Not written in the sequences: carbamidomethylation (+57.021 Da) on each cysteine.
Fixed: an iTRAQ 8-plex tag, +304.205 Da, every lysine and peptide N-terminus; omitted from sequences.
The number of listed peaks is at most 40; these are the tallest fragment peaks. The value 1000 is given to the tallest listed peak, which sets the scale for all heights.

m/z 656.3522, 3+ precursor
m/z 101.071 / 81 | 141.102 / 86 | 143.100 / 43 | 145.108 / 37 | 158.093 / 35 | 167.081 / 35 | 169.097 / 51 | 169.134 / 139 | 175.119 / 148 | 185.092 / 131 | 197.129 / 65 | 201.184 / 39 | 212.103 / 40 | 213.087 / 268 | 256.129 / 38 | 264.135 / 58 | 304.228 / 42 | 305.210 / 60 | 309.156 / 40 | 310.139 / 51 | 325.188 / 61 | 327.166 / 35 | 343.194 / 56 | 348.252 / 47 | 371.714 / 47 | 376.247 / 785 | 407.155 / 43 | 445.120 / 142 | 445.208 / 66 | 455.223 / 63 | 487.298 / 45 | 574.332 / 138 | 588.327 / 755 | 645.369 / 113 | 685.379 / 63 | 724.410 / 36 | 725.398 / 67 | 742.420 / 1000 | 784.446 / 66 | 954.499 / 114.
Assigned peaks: y1 at 175.119, y4 at 487.298, y5 at 574.332, y6 at 645.369, y7 at 742.420, y7++ at 371.714, y9 at 954.499, b1 at 376.247, b3 at 588.327, b4 at 685.379, b5 at 784.446, y1-NH3 at 158.093, y7-H2O at 724.410, y7-NH3 at 725.398, a1 at 348.252, PA-CO internal at 141.102, PA internal at 169.097, PV-CO internal at 169.134, PD-CO internal at 185.092, PV internal at 197.129, PD internal at 213.087, PAS internal at 256.129, QTP-H2O internal at 309.156, PDP internal at 310.139, PVQ internal at 325.188, QTP internal at 327.166, PASAQ internal at 455.223, Q immonium at 101.071, intact tag at 305.210
Match: APDPVQTPDPASAQLR
Assignment confidence: 99%
Monoisotopic mass: 1966.0427 Da | Matched intensity: 88% | Precursor neutral mass: 1966.035 Da

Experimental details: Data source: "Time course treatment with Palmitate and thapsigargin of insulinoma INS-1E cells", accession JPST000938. The sample analysed here came from Rattus rattus. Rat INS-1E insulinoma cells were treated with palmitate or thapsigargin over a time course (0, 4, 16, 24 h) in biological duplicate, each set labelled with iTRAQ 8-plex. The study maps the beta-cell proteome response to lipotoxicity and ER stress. The sample was digested using trypsin. The instrument in this experiment was LTQ Orbitrap Velos; ions were fragmented by HCD.